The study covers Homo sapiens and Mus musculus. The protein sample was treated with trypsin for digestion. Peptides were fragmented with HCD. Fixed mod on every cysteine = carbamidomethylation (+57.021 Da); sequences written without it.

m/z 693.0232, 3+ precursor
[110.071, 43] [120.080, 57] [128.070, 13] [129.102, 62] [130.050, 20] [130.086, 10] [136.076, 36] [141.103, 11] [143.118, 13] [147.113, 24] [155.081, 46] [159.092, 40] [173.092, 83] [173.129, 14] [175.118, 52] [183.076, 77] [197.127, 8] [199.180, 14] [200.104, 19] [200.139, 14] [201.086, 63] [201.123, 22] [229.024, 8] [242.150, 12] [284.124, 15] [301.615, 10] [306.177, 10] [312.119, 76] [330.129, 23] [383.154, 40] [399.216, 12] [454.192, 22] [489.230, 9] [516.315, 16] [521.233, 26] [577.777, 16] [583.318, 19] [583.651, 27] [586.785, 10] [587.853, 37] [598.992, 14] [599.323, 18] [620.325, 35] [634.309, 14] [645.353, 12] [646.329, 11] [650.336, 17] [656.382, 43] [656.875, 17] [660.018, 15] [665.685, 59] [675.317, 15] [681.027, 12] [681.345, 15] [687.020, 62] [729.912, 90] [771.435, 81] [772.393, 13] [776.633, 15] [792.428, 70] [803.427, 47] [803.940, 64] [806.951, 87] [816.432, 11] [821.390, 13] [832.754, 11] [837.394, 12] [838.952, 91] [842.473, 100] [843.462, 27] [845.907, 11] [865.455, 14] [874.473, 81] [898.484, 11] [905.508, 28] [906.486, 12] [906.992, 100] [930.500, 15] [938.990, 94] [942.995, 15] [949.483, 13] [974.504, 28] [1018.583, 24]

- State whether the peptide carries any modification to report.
  Affirmative: oxidation on M6.

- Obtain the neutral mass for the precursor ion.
  2076.048 Da, calculated as (m/z − 1.00728) × 3.

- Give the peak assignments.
  y15-CH4SO++ at 906.992, y14-CH4SO++ at 842.473, y15++ at 938.990, y13++ at 838.952, y11++ at 729.912, y13-CH4SO++ at 806.951, a2 at 173.092, y12-CH4SO++ at 771.435, y14++ at 874.473, b2-H2O at 183.076, b3-H2O at 312.119, y6 at 792.428, b2 at 201.086, precursor-H2O+++ at 687.020, F immonium at 120.080, y1 at 175.118, y12++ at 803.427, y10++ at 656.382, H immonium at 110.071, b4-H2O at 383.154, y9++ at 587.853, y16++ at 974.504, y7 at 905.508, y14+++ 13C at 583.651, b9-H2O++ at 521.233, y8 at 1018.583, b3 at 330.129, b5-H2O at 454.192, y14+++ at 583.318, y4 at 516.315, b10-H2O++ at 577.777, b11-H2O++ at 634.309, y14-H2O++ at 865.455, b14-NH3++ at 837.394, y5 at 645.353, b14++ at 845.907, b10++ at 586.785

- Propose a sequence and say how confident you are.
  1. EAEAAM(+15.99)FHRLLFEELVR, confident